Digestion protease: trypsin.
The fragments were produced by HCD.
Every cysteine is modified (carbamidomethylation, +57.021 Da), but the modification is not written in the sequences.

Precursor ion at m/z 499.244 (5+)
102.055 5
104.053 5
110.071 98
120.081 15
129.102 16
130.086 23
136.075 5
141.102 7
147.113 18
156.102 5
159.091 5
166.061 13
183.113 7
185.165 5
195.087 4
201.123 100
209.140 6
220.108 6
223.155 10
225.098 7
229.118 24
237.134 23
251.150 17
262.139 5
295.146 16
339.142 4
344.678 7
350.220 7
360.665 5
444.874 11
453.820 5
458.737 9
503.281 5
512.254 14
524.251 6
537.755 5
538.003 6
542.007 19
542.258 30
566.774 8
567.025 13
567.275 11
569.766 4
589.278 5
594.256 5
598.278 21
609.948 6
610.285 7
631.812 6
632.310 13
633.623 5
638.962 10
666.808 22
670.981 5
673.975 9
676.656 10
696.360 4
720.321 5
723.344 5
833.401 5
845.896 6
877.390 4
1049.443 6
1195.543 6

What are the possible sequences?
#1 DLVHLSHNMLHGDGTNRWFDK (0.99)

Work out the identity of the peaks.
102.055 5 ?
104.053 5 imm M
110.071 98 imm H
120.081 15 imm F
129.102 16 y1-H2O
130.086 23 y1-NH3
136.075 5 ?
141.102 7 ?
147.113 18 y1
156.102 5 ?
159.091 5 imm W
166.061 13 ?
183.113 7 ?
185.165 5 ?
195.087 4 int(HG)
201.123 100 a2
209.140 6 int(VH-CO)
220.108 6 ?
223.155 10 int(HL-CO)
225.098 7 int(SH)
229.118 24 b2
237.134 23 int(VH)
251.150 17 int(HL)
262.139 5 y2
295.146 16 ?
339.142 4 int(SHN)
344.678 7 ?
350.220 7 int(LVH)
360.665 5 ?
444.874 11 y11(3+)
453.820 5 ?
458.737 9 b8(2+)
503.281 5 ?
512.254 14 y8(2+)
524.251 6 b9(2+)
537.755 5 ?
538.003 6 ?
542.007 19 ?
542.258 30 ?
566.774 8 ?
567.025 13 ?
567.275 11 ?
569.766 4 y9(2+)
589.278 5 y10-H2O(2+)
594.256 5 ?
598.278 21 y10(2+)
609.948 6 y15(3+)
610.285 7 y15(3+)+i
631.812 6 ?
632.310 13 ?
633.623 5 ?
638.962 10 y16(3+)
666.808 22 y11(2+)
670.981 5 ?
673.975 9 ?
676.656 10 y17(3+)
696.360 4 ?
720.321 5 ?
723.344 5 y12(2+)
833.401 5 ?
845.896 6 y14(2+)
877.390 4 ?
1049.443 6 ?
1195.543 6 y10